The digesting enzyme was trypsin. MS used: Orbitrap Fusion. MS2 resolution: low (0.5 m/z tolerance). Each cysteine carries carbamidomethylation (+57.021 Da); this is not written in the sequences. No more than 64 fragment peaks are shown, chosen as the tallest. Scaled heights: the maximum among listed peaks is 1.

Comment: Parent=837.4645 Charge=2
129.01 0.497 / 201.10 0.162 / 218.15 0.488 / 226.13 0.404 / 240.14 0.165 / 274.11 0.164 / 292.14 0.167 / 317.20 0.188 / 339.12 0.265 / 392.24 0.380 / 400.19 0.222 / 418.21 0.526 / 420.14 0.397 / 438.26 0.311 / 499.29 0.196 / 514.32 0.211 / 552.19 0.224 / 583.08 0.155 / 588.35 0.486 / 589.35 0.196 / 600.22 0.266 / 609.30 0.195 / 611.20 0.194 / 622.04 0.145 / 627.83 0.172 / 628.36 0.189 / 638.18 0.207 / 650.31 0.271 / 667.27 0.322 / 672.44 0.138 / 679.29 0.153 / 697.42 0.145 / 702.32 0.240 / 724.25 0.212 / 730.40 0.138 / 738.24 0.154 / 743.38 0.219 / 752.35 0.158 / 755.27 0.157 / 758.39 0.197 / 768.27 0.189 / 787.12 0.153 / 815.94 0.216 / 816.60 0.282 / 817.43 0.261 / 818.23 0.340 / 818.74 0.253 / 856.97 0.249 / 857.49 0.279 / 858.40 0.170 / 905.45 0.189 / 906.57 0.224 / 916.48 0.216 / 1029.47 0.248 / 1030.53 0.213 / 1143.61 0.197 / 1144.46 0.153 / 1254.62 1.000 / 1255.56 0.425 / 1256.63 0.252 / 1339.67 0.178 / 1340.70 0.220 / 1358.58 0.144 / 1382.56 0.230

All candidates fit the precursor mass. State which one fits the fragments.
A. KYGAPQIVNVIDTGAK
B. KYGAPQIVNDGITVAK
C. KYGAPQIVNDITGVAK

B
Series b and y, matched ions: 12 for A, 18 for B and 15 for C.

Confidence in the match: 0.99
Fragment annotation: 218.15 y2; 317.20 y3; 418.21 y4; 588.35 y6; 817.43 y8; 916.48 y9; 1029.47 y10; 1254.62 y12; 627.83 y12^2+; 292.14 b2; 420.14 b4; 758.39 b7; 857.49 b8; 1143.61 b11; 679.29 b13^2+; 129.01 y1-18; 201.10 y2-17; 514.32 y5-17; 274.11 b2-18; 499.29 b5-18; 1339.67 b13-18; 1340.70 b13-17; 392.24 a4; 730.40 a7; 400.19 y4-18 or y8-18^2+; 589.35 y6 isotope; 858.40 b8 isotope; 1144.46 b11 isotope; 1255.56 y12 isotope